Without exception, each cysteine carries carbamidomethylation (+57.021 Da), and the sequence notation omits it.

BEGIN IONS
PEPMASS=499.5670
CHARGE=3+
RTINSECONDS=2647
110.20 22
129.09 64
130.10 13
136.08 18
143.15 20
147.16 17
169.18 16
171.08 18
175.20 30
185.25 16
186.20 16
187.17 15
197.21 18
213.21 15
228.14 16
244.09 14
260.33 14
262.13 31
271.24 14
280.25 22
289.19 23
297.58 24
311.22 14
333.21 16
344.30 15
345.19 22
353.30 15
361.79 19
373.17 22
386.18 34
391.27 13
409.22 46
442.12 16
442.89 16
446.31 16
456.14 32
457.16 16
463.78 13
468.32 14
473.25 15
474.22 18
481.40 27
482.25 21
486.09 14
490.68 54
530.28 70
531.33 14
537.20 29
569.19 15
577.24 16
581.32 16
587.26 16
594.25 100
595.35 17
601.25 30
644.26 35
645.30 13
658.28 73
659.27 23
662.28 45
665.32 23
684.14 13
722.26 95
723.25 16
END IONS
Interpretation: ENM[Oxidation]TIGIGAGQM[Oxidation]SR
Chance of being right: 0.99
Modified residues: oxidation on M3 and oxidation on M12
Calculated mass: 1495.6759 Da
Bond coverage: 9 of 13
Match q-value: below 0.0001
Neutral mass: 1495.679 Da
Order not fixed by the main ion series: E1-N2, M3-G6
Peak annotations:
594.25  y5+
722.26  y7+
409.22  y3+
662.28  b6+
644.26  b6-H2O+
262.13  y2+
175.20  y1+
537.20  y4+
665.32  y6+
361.79  y7++
595.35  y5+ iso1
587.26  b5-H2O+
723.25  y7+ iso1
577.24  y5-NH3+ or a5+
244.09  b2+
645.30  b6-H2O+ iso1

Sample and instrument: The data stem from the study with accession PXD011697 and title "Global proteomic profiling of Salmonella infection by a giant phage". The biological material was derived from Salmonella phage SPN3US. Recorded for this sample: material: cells; medium: M9CA medium with glucose. The peptides come from proteins digested with trypsin. The measurements were made on Orbitrap Fusion Lumos. Fragment masses are of low resolution, good to about 0.5 m/z.